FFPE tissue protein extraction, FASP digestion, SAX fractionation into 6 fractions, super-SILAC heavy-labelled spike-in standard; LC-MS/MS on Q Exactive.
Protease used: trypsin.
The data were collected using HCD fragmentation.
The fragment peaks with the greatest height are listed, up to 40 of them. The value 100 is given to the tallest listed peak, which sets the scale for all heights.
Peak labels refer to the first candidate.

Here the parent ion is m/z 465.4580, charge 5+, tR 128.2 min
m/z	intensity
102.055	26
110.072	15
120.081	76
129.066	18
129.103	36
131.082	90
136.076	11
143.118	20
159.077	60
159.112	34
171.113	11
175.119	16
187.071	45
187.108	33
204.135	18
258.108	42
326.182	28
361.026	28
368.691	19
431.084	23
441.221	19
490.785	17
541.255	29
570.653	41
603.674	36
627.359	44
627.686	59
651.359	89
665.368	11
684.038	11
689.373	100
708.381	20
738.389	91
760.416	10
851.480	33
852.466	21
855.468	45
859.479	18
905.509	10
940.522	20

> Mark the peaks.
175.119 is y1; 441.221 is y3; 651.359 is y5; 326.182 is y5^2; 738.389 is y6; 851.480 is y7; 855.468 is y14^2; 570.653 is y14^3; 603.674 is y15^3; 940.522 is y16^2; 627.359 is y16^3; 689.373 is y18^3; 187.108 is b2; 159.112 is a2; 129.066 is internal AG; 131.082 is internal SA-CO; 143.118 is internal AV-CO; 159.077 is internal SA; 171.113 is internal AV; 187.071 is internal GE; 258.108 is internal AGE; 102.055 is imm E; 110.072 is imm H; 120.081 is imm F

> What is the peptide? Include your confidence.
VSAGEAVVNRVFDKLSPLHER [confident, 99%]